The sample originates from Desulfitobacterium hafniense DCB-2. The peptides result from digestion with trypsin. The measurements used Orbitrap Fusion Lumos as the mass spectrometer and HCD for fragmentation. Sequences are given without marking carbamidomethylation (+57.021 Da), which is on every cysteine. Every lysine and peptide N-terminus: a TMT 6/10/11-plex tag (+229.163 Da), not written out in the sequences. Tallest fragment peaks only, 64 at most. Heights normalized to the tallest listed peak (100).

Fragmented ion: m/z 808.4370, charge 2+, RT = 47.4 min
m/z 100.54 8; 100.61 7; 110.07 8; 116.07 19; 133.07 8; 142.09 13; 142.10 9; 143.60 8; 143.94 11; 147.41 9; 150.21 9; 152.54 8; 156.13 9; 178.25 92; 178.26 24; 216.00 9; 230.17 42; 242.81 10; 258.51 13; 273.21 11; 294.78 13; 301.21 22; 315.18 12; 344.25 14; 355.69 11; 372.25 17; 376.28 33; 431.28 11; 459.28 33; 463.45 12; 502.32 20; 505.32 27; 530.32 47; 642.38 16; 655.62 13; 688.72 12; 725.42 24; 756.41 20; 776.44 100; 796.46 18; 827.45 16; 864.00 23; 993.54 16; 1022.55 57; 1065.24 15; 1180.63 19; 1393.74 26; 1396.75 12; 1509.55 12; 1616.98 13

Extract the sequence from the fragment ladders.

The 2+ precursor ion, m/z 808.4370, has neutral mass 1614.859 Da.

The y series goes from the C-terminus, and its starting value is water plus a proton (19.018):
y1 376.28: +357.26 = K(+229.16)
y2 505.32: +129.04 = E
y3 642.38: +137.06 = H
MH+ minus the last y ion: 973.49 = a gap that this step does not resolve

b fragments, read from the N-terminus, starting with one proton (1.007):
b1 301.21: +300.20 = A with the terminal +229.16
b2 372.25: +71.04 = A
b3 459.28: +87.03 = S
b4 530.32: +71.04 = A
b6 756.41: +226.09 = a gap that could be E + P
b7 827.45: +71.04 = A

b 827.45 plus y 642.38 differs from the neutral mass plus two protons by 147.04 = M(+15.99)

From these steps alone: AASA[226.09 Da]AM[Oxidation]HEK.

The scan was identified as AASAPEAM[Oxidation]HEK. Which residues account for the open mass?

- PE: calculated 226.095, observed 226.09
The peptide's calculated mass is 1614.844 Da.

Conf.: 0.99
Ions assigned: 110.07 imm H, 230.17 cleaved tag, 273.21 a1, 301.21 b1, 344.25 a2, 372.25 b2, 376.28 y1, 431.28 a3, 459.28 b3, 502.32 a4, 505.32 y2, 530.32 b4, 642.38 y3, 725.42 y4-64, 756.41 b6, 776.44 precursor-64^2, 796.46 y5-64, 827.45 b7, 1022.55 y7-64, 1180.63 y9-64